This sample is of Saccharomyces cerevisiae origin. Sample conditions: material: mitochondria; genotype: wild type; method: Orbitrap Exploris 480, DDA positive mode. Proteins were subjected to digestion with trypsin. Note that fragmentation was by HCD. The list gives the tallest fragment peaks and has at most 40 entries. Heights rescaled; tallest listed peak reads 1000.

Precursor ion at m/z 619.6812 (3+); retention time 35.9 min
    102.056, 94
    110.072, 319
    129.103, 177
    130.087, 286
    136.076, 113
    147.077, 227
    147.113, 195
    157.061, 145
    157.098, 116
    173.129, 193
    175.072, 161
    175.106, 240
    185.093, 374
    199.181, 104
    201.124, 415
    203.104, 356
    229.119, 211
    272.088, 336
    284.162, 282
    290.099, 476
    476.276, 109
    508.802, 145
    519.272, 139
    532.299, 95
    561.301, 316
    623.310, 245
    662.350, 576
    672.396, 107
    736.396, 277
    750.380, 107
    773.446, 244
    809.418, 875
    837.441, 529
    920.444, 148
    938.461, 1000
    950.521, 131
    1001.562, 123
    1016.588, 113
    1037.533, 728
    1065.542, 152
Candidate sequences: {"QTQQEILPPQHPLSIK": "weak, 60%"}
Matched peaks: 110.072 (immonium H), 130.087 (y1-NH3), 147.113 (y1), 129.103 (y1-H2O), 508.802 (y9++), 1016.588 (y9), 102.056 (immonium E)